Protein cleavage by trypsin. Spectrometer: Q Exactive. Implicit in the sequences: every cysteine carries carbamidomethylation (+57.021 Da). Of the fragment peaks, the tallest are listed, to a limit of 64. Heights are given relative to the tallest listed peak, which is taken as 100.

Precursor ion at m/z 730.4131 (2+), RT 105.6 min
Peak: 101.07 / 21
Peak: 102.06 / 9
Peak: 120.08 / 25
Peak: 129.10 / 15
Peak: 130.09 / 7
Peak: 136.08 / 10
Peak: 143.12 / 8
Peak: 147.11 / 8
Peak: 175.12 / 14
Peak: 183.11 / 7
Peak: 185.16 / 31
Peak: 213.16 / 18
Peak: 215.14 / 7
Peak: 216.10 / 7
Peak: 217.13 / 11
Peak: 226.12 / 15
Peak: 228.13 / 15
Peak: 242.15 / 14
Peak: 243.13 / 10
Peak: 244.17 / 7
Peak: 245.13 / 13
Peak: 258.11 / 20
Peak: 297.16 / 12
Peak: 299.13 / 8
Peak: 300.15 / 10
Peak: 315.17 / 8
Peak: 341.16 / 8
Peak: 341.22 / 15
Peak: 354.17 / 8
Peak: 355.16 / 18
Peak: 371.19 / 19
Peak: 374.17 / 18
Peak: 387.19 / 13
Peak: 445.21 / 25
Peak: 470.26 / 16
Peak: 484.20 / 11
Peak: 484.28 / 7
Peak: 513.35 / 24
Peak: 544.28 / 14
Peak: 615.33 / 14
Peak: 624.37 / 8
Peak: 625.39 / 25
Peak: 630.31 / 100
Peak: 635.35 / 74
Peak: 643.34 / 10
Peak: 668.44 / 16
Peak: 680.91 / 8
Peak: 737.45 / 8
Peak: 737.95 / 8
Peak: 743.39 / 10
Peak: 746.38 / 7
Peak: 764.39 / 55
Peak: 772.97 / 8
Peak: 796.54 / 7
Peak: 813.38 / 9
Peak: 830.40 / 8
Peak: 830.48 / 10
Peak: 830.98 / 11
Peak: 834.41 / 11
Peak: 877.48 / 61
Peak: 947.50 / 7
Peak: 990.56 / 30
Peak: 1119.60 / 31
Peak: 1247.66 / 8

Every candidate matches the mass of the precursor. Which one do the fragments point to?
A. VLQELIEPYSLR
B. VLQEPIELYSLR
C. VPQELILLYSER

Option A, VLQELIEPYSLR. The b and y ion matches total 10 for A, 7 for B and 1 for C.

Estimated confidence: almost certain, 99%
Peak annotations: y1 +R at 175.12 | y5 at 635.35 | y6 +E at 764.39 | y7 +I at 877.48 | y8 +L at 990.56 | y9 +E at 1119.60 | y10 +Q at 1247.66 | b2 +VL at 213.16 | b3 +Q at 341.22 | b4 +E at 470.26 | y6-H2O at 746.38 | y10-H2O++ at 615.33 | a2 at 185.16 | internal LQE at 371.19 | internal LQEL at 484.28 | imm Q at 101.07 | imm E at 102.06 | imm Y at 136.08
Another precursor seems to contribute: INSAPFEAVVVTNTIPQEEK/3 at m/z 729.38, with y1 at 147.11 | b2 at 228.13 | b3 at 315.17 | y5 at 630.31 | y6 at 743.39 | b8 at 830.40